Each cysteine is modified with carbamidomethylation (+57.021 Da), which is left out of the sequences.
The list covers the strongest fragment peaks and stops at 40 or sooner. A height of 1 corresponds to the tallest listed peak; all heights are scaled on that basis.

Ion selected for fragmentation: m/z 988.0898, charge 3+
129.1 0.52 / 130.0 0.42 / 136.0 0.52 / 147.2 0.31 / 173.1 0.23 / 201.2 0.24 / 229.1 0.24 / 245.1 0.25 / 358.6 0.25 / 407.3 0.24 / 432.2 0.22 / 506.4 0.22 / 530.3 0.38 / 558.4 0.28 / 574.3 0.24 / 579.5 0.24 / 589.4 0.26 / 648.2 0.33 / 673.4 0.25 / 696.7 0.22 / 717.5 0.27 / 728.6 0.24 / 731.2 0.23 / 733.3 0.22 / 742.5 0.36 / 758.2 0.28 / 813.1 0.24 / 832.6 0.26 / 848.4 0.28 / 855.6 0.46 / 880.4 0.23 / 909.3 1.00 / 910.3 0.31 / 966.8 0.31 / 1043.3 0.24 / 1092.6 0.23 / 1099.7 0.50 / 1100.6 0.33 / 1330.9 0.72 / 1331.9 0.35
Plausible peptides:
* HYMDEM[Oxidation]GYNNSDYNIDELYTAFLK [0.70]
* HYM[Oxidation]DEMGYNNSDYNIDELYTAFLK [0.20]
Localization is not certain.
Precursor neutral mass: 2961.248 Da
Explained peaks, assuming the first: 129.1 y1-H2O | 136.0 imm. Y | 147.2 y1 | 407.3 y3 | 432.2 b3 | 579.5 y5 or b9²⁺ | 728.6 b12-H2O²⁺ or b12-NH3²⁺ | 742.5 y6 | 855.6 y7 | 880.4 b7 | 1099.7 y9 | 1100.6 y9 13C

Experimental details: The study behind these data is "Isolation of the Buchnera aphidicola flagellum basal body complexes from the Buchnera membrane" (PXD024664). The biological source of the sample is Buchnera aphidicola str. APS (Acyrthosiphon pisum). The sample was digested using trypsin. Spectra were acquired on Orbitrap Fusion. Expect fragment mass errors of up to 0.5 m/z.